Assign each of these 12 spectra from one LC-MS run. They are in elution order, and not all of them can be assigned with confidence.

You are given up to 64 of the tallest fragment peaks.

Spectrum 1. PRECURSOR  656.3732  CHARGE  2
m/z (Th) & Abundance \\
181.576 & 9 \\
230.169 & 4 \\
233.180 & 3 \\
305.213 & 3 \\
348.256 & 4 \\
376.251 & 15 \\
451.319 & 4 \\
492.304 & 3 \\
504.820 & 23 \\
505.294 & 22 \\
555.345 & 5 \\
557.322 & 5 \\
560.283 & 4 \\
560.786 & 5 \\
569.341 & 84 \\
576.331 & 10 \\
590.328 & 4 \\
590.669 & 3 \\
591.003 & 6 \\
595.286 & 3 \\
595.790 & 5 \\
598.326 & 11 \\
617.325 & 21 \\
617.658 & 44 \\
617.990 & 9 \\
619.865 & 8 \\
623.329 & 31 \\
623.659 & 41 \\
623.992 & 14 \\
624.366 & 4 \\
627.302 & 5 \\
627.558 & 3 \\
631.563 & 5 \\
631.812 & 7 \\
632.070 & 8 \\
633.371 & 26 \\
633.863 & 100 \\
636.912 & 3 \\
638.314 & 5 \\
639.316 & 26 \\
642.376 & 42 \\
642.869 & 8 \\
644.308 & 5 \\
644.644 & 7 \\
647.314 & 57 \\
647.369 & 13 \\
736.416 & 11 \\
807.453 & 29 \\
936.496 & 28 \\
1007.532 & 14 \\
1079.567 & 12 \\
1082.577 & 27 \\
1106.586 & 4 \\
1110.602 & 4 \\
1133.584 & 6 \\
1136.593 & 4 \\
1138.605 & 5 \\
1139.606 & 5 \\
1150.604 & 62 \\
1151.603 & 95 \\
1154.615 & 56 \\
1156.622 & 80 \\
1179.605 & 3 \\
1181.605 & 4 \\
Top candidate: unidentified

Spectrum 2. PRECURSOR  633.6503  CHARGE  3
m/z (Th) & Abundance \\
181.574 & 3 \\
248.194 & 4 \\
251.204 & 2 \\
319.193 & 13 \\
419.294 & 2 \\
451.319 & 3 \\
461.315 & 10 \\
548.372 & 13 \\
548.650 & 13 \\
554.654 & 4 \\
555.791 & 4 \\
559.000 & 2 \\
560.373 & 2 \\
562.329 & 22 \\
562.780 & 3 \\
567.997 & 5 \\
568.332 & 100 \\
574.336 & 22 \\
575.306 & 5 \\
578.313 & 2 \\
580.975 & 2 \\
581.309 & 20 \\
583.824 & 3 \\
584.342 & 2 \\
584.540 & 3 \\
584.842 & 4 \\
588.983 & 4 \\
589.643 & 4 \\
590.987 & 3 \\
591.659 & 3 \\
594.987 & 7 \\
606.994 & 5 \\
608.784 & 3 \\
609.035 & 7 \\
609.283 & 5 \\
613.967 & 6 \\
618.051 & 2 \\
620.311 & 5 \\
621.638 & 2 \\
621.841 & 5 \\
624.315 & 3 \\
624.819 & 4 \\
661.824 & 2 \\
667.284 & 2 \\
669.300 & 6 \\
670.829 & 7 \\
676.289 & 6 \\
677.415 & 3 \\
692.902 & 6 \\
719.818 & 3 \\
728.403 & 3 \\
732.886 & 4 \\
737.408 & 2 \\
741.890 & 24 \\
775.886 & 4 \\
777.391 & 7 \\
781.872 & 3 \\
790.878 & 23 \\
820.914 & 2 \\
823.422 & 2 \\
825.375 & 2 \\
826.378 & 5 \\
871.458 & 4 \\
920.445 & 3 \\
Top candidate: no reliable match

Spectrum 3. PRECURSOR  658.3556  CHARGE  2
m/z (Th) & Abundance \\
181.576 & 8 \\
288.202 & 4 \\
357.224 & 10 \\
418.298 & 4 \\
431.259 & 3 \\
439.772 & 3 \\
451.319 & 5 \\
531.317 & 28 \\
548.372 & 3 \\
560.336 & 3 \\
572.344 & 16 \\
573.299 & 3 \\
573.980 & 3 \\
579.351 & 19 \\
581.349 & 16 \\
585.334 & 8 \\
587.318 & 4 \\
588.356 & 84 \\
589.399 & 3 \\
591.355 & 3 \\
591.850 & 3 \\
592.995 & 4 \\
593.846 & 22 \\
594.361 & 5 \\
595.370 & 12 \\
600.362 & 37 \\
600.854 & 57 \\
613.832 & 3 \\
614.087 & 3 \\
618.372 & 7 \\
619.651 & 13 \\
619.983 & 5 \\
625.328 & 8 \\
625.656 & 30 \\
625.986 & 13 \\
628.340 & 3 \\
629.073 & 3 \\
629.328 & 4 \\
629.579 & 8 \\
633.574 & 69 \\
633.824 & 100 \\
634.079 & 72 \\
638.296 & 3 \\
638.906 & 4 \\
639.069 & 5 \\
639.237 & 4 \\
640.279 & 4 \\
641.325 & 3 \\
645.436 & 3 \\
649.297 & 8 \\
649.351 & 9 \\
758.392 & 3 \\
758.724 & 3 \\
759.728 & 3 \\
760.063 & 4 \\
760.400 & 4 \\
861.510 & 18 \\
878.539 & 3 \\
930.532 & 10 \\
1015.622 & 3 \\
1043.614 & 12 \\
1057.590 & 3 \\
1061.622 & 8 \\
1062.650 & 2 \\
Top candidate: no peptide assigned

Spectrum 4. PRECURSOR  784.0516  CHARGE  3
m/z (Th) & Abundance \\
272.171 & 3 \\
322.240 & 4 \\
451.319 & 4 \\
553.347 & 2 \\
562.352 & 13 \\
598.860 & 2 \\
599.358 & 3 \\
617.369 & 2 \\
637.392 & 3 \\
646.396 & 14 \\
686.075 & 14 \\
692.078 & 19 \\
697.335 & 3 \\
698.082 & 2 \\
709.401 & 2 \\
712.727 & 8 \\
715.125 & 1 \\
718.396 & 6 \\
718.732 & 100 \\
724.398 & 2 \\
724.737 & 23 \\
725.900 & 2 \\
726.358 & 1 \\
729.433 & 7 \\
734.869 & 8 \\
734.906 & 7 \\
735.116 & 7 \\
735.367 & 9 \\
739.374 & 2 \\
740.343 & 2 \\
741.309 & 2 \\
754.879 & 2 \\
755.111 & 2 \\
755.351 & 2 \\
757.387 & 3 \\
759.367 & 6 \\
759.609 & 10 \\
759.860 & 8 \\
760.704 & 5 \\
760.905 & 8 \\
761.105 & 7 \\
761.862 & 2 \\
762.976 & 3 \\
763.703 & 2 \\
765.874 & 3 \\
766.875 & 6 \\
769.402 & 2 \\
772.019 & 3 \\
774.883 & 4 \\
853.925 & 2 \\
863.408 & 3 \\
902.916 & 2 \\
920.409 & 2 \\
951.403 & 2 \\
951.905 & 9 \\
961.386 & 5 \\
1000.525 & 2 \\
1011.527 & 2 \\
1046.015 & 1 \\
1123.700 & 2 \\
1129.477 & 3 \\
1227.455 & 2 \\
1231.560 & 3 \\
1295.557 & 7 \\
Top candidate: unassigned

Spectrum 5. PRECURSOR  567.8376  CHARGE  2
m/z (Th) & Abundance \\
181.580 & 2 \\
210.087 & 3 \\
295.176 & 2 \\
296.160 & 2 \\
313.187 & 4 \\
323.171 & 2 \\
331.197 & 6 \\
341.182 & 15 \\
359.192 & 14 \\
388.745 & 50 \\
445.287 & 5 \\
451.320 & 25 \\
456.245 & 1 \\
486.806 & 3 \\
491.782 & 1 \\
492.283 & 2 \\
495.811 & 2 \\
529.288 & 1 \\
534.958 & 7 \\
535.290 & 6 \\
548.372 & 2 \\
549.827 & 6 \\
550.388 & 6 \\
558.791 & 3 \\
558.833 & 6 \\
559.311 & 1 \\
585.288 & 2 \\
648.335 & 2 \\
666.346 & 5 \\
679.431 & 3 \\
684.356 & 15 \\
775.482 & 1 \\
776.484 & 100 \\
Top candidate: unknown

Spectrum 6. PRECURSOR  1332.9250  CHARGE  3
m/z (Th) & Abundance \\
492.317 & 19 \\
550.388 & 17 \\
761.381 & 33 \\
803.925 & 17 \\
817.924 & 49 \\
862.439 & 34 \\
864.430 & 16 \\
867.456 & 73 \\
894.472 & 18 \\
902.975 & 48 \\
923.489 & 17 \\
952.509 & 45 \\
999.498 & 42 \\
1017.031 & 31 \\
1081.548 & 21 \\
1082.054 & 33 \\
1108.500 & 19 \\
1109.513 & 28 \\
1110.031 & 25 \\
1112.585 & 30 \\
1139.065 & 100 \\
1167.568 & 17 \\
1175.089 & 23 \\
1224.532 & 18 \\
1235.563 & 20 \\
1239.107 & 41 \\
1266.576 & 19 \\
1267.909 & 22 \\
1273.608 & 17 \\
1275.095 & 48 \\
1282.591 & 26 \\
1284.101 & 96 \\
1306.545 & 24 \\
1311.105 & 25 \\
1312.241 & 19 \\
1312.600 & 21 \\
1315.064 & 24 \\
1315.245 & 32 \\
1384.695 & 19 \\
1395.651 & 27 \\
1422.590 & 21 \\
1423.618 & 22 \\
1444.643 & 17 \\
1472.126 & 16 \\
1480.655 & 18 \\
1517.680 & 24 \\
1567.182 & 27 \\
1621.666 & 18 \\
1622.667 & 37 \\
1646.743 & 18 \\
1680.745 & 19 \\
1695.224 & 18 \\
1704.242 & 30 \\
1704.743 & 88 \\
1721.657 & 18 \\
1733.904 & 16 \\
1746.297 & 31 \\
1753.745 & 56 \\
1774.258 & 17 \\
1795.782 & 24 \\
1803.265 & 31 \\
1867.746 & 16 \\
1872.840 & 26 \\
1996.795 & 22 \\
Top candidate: unassigned

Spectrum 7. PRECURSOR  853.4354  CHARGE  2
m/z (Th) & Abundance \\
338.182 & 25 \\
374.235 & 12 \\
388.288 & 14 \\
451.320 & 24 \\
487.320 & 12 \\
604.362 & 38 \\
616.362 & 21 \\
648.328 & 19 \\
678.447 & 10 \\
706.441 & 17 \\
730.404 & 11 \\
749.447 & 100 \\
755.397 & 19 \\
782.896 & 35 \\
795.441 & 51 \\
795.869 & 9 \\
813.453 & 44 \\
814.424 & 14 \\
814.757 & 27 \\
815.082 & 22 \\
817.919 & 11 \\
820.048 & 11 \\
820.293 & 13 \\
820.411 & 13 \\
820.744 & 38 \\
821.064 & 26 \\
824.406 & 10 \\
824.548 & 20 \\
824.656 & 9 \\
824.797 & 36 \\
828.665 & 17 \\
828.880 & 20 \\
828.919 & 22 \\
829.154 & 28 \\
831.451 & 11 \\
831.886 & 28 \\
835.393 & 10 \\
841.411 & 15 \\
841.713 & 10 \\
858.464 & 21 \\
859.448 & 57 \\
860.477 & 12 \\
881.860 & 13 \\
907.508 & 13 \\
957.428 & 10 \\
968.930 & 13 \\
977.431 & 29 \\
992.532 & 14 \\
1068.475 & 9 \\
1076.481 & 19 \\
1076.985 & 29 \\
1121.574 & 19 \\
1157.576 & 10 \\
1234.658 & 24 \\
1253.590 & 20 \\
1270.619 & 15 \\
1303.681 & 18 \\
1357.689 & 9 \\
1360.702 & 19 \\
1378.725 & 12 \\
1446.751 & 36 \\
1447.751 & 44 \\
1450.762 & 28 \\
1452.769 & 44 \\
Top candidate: [TMTpro]-LS[Phospho]ENPSENK[TMTpro] (high, 85%); other (very low, 15%)
Formula: C57[13C]14H119N14[15N]4O27P | Calculated mass: 1704.8581 Da | Matched intensity: 9% | Cleavages seen: 3 of 8
Peak annotations:
451.32  y1
487.32  b2-98
616.36  b3-98
730.40  b4-98
860.48  y5-18
992.53  y6
1121.57  y7
1157.58  b8-98

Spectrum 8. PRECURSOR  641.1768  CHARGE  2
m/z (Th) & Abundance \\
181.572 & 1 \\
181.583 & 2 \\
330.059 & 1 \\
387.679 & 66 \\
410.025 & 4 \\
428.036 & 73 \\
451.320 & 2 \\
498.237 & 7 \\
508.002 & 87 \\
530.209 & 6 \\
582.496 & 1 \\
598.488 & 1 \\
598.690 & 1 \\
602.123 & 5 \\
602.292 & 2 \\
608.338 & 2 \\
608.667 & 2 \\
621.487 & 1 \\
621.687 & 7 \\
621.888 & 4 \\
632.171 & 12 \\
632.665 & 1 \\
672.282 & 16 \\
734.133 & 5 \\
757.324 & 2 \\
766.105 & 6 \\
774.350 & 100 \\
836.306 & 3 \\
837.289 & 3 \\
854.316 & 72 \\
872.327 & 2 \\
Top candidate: no peptide assigned

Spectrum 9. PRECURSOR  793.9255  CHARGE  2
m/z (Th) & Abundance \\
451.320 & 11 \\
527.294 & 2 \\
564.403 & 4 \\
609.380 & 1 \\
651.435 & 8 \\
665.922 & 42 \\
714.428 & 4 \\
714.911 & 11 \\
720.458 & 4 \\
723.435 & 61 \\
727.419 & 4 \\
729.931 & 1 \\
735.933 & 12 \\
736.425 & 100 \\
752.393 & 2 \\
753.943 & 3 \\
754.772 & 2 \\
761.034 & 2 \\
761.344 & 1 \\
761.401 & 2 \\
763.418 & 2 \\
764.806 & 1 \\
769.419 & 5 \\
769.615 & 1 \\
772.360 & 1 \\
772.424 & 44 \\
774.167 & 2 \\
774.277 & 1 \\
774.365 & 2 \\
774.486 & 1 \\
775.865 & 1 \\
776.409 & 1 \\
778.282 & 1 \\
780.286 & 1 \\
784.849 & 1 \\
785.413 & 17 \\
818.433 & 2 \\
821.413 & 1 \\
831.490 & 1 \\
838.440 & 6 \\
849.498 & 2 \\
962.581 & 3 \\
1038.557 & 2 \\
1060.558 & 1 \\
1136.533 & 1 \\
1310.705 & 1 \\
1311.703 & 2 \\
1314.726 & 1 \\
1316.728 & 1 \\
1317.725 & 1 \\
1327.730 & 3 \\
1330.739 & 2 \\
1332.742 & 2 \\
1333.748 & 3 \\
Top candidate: [TMTpro]-S[Phospho]LALS[Phospho]SLK[TMTpro] (moderate, 75%); other (very low, 25%)
Peak annotations:
451.32  y1
564.40  y2
651.44  y3
720.46  y4-98
769.42  b4
785.41  prec-17^2+
818.43  y4
838.44  b5-98
1038.56  b7-98
1136.53  b7

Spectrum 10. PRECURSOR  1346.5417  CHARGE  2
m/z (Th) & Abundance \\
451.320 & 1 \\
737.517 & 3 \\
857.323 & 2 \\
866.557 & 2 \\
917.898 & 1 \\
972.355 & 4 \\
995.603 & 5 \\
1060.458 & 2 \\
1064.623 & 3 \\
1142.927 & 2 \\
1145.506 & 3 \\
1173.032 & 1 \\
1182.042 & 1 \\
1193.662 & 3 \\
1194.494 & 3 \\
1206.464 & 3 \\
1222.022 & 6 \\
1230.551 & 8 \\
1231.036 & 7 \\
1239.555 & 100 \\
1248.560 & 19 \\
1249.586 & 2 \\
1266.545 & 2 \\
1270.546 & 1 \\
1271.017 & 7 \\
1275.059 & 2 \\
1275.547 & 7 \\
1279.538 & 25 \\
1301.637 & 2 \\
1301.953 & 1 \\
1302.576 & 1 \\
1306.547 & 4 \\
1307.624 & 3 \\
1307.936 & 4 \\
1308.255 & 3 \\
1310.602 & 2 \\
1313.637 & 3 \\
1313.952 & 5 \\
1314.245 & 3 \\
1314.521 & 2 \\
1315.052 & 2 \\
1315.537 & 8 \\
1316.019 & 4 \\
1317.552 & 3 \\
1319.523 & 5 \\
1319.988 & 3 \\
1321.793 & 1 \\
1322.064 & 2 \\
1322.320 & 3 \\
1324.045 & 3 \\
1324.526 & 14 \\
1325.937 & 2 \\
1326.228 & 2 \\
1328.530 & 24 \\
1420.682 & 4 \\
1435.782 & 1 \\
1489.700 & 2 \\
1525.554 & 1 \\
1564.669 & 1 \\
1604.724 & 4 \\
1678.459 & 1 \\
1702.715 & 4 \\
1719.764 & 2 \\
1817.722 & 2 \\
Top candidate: no peptide assigned

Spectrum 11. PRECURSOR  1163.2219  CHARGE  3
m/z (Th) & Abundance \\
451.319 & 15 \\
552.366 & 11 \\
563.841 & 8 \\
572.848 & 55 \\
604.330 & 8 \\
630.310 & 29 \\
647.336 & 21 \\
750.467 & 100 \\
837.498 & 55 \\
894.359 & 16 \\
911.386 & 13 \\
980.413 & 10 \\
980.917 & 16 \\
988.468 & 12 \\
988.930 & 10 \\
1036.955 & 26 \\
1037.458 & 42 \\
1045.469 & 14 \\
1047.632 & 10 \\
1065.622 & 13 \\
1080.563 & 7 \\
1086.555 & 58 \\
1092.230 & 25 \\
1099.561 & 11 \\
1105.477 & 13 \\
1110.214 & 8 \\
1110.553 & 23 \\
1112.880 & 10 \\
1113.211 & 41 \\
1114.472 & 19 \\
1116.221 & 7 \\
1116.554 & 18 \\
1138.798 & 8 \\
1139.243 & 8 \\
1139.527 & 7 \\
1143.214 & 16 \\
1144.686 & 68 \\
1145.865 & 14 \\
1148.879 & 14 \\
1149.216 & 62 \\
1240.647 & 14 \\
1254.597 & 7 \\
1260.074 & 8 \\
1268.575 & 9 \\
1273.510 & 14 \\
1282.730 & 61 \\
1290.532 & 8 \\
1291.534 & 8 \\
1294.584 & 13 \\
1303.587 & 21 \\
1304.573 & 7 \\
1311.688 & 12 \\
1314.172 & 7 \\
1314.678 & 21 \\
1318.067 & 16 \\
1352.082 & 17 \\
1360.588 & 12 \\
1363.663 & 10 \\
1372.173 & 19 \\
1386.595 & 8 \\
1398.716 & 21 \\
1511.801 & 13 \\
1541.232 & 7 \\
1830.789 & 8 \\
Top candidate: not identified

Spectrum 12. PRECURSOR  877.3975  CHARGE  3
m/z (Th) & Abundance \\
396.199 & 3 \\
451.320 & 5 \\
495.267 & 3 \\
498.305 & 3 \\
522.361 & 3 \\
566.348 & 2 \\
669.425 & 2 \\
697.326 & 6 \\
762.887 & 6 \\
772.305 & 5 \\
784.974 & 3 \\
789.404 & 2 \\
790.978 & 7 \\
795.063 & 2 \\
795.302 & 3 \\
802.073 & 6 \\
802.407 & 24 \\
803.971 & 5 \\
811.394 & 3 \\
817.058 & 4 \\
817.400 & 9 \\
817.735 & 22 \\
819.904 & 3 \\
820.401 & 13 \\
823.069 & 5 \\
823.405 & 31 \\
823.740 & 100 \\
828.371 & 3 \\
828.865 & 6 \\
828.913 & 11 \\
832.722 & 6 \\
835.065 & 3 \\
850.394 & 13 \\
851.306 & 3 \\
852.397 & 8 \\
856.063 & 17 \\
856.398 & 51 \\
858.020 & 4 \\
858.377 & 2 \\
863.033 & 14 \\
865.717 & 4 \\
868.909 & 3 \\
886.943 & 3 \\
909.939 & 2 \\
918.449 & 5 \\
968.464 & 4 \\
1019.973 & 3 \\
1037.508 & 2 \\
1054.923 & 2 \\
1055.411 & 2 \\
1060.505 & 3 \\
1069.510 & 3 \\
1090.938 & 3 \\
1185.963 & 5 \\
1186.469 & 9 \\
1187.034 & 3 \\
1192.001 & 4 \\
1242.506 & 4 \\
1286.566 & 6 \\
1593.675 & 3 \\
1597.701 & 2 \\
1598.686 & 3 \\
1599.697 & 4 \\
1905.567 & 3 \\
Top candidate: none found

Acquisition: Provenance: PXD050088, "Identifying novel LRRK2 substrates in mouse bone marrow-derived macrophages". The sample derives from Mus musculus. Sample conditions: material: bone marrow-derived macrophages. Proteins were cut into peptides with trypsin. Instrument: Orbitrap Eclipse (fragmentation by CID).